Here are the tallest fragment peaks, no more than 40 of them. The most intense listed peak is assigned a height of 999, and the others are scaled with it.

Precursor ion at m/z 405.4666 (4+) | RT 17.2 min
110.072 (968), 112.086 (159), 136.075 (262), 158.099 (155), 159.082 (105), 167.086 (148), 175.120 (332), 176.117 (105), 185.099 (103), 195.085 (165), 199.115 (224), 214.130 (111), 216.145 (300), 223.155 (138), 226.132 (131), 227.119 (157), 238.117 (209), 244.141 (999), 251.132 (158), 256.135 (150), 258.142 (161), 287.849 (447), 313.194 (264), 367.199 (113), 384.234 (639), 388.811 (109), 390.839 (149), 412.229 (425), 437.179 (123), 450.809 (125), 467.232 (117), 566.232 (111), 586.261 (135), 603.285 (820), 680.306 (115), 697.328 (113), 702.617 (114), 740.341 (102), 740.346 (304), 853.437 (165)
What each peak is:
m/z 175.120: y1 +R
m/z 603.285: y6
m/z 740.341: y7 +H
m/z 853.437: y8 +L
m/z 244.141: b2 +RS
m/z 412.229: b4 +PA
m/z 586.261: y6-NH3
m/z 226.132: b2-H2O
m/z 216.145: a2
m/z 313.194: a3
m/z 384.234: a4
m/z 110.072: imm. H
m/z 112.086: imm. R-NH3
Plausible peptides:
- RSPAPSAVLHGGGQER, good, 90%
Mods: none; Monoisotopic mass: 1617.8336 Da; Precursor mass error: +2.3 ppm; From protein: Cysteine sulfinate desulfinase/cysteine desulfurase and related enzymes (Cgl1232, Q8NR32); Precursor neutral mass: 1617.837 Da; Order taken from the database: R1-S2, P3-A4, P5-V8, G11-E15

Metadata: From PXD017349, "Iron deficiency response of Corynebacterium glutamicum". The sample was prepared from Corynebacterium glutamicum ATCC 13032. Experimental condition: strain: ATCC 13032; genotype: wild type; material: cells; medium: glucose minimal medium; time: late exponential phase; treatment: regular iron; dose: 36 µM iron. Protease used: trypsin. The data come from TripleTOF 6600.